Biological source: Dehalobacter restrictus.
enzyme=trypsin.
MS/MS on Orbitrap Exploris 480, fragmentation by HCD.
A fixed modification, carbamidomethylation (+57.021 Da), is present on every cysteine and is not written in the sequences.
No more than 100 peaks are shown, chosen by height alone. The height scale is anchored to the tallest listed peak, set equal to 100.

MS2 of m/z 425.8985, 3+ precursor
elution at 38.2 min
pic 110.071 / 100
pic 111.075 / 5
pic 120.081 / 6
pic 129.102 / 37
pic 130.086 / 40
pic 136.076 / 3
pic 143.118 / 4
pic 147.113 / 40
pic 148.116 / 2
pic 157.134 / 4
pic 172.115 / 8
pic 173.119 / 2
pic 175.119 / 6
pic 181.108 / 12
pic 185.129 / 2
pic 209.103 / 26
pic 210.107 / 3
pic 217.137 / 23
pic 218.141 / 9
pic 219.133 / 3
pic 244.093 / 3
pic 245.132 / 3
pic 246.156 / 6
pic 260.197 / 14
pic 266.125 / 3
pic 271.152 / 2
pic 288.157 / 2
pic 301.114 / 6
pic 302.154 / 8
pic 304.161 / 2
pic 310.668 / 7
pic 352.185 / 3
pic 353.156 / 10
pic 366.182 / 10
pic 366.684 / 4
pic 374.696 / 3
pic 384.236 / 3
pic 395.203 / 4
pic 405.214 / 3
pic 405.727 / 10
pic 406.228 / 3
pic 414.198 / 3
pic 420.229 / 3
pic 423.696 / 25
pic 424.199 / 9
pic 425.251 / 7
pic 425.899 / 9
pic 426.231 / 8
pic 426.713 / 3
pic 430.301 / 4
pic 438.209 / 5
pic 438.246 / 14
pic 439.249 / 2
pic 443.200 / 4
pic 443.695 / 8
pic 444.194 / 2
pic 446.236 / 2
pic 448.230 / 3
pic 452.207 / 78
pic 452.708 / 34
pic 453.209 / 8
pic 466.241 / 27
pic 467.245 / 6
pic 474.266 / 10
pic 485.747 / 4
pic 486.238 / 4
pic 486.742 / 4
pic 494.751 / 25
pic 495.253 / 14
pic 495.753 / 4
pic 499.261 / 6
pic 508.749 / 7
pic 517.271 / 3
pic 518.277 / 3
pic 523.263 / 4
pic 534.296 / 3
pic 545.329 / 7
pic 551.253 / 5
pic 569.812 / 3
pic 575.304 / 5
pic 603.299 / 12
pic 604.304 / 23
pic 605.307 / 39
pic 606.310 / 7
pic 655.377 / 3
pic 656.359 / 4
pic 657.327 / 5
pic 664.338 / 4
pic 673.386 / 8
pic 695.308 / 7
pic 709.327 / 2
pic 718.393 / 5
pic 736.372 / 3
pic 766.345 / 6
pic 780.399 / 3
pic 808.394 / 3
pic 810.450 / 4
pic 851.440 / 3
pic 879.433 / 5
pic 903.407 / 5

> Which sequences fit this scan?
HASGIHQDGILK
Certainty: 99%

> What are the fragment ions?
mz,ion
110.071,imm(H)
111.075,imm(H) M+1
129.102,y1-H2O
130.086,y1-NH3
147.113,y1
148.116,y1 M+1
181.108,a2
209.103,b2
210.107,b2 M+1
244.093,internal QD
260.197,y2
266.125,internal HQ
301.114,internal QDG
302.154,b6^2
353.156,b4
366.182,b7^2
366.684,b7^2 M+1
395.203,internal SGIH
405.727,y7^2
406.228,y7^2 M+1
414.198,internal QDGI
423.696,b8^2
424.199,b8^2 M+1
425.899,parent^3
426.231,parent^3 M+1
430.301,y4
438.246,a5
439.249,a5 M+1
443.200,b9-H2O^2
443.695,b9-NH3^2
444.194,b9-NH3^2 M+1
448.230,b5-H2O
452.207,b9^2
452.708,b9^2 M+1
453.209,b9^2 M+2
466.241,b5
467.245,b5 M+1
508.749,b10^2
534.296,y10^2
545.329,y5
569.812,y11^2
575.304,a6
603.299,b6
655.377,y6-H2O
656.359,y6-NH3
673.386,y6
810.450,y7
903.407,b9

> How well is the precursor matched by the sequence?
Calculation gives m/z 425.8983, hence an error of +0.4 ppm.